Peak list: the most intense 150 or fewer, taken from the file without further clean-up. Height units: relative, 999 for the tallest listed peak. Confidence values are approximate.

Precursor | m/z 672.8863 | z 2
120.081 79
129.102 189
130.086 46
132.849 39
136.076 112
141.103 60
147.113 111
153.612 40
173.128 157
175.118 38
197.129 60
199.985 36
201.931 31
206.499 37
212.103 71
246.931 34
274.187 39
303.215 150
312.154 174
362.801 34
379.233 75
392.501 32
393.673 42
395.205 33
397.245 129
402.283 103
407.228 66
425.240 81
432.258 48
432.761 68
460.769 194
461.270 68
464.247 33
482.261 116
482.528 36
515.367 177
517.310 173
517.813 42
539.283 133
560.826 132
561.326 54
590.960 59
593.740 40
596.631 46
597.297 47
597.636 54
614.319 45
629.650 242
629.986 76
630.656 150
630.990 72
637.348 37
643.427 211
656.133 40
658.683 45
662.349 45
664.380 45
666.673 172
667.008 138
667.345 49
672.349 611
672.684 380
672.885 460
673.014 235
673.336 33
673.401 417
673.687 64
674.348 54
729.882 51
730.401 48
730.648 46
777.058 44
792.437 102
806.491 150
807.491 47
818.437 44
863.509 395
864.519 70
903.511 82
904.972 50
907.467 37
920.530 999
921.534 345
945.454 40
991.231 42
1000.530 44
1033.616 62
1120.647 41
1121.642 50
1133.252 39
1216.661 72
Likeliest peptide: [Glu->pyro-Glu]-ELSLGGYQIVRK [75%]
What each peak is:
920.530: y8
672.885: prec++
863.509: y7
921.534: y8 13C
643.427: y5
460.769: y8++
129.102: y1-H2O
515.367: y4
312.154: b3
517.310: y9++
303.215: y2
806.491: y6
539.283: b6
560.826: y10++
397.245: a4
482.261: b5
136.076: imm(Y)
147.113: y1
402.283: y3
903.511: y8-NH3
425.240: b4
864.519: y7 13C
461.270: y8++ 13C
407.228: b4-H2O
1033.616: y9
197.129: a2
561.326: y10++ 13C
1121.642: y10 13C
432.258: y7++
807.491: y6 13C
130.086: y1-NH3
664.380: prec-NH3++
517.813: y9++ 13C
1120.647: y10
464.247: b5-H2O

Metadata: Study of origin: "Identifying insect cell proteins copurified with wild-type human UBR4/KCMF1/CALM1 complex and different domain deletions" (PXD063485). organism=Trichoplusia ni. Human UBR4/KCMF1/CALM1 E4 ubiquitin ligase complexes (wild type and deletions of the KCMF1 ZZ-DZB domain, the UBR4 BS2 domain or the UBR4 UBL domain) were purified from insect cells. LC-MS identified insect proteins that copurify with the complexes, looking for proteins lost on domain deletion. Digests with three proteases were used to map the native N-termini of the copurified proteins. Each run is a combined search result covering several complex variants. Proteins were digested with trypsin. Mass spectrometer: Orbitrap Exploris 480. Fragmentation method: HCD.